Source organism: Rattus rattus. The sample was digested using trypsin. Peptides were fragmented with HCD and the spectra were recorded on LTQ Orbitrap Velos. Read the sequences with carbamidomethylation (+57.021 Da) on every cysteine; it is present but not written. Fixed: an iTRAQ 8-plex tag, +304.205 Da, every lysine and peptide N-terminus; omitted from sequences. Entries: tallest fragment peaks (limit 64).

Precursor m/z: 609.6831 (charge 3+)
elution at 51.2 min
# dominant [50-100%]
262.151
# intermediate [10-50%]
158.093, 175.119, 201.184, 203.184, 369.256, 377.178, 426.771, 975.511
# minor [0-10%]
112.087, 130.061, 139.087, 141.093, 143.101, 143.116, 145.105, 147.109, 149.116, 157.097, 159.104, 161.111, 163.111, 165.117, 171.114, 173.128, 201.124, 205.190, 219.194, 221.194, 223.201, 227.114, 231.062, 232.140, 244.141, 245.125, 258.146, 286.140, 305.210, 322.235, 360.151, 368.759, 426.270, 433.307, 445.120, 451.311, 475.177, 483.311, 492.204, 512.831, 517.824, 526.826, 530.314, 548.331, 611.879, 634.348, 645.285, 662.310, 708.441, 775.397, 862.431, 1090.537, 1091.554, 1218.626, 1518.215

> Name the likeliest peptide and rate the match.
KDLSLGLDDSR
Confidence in the match: 99%

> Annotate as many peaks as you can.
ion	m/z
immonium R-NH3	112.087
LG-CO internal	143.116
y1-NH3	158.093
LG internal	171.114
LS-CO internal	173.128
y1	175.119
LS internal	201.124
DD internal	231.062
y2-H2O	244.141
y2-NH3	245.125
SLG internal	258.146
y2	262.151
GLD internal	286.140
intact tag	305.210
y3-NH3	360.151
b1^2+	369.256
y3	377.178
b2^2+	426.771
y4-NH3	475.177
b3^2+	483.311
y4	492.204
b4-H2O^2+	517.824
b4^2+	526.826
b6^2+	611.879
y6-NH3	645.285
y6	662.310
y7	775.397
y8	862.431
y9	975.511
y10	1090.537
y10 isotope	1091.554